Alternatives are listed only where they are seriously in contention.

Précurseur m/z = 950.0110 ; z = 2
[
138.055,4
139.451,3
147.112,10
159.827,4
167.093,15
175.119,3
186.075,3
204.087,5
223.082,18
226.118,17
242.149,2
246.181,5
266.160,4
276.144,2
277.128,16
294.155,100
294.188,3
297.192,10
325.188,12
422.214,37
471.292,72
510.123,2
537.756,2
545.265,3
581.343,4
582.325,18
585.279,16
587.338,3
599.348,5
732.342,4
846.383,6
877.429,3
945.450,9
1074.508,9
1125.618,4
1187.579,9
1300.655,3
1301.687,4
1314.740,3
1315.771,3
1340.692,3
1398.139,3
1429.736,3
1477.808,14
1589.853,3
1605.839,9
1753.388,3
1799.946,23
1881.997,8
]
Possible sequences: {"VH[+57.0215]QYFNVELIQPGAVK": "75%", "[+57.0215]-VHQYFNVELIQPGAVK": "15%"}
Too few site-determining ions to place the modification firmly.
Ions assigned (first sequence):
- 147.112: y1
- 226.118: int(QP)
- 242.149: int(IQ)
- 246.181: y2
- 266.160: a2
- 276.144: b2-H2O
- 294.155: b2
- 325.188: int(PGAV)
- 422.214: b3
- 471.292: y5
- 537.756: b8++
- 582.325: y6-NH3
- 585.279: b4
- 599.348: y6
- 732.342: b5
- 846.383: b6
- 945.450: b7
- 1074.508: b8
- 1187.579: b9
- 1300.655: b10
- 1314.740: y12
- 1477.808: y13
- 1605.839: y14
- 1799.946: y15

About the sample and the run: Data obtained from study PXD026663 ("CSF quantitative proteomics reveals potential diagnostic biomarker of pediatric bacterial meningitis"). The sample was sourced from Homo sapiens. Sample conditions: material: cerebrospinal fluid. Peptides were generated by digestion with trypsin. MS instrument: Q Exactive. These are deconvoluted peaks, so an ion of higher charge, the precursor included, can appear at its 1+ m/z.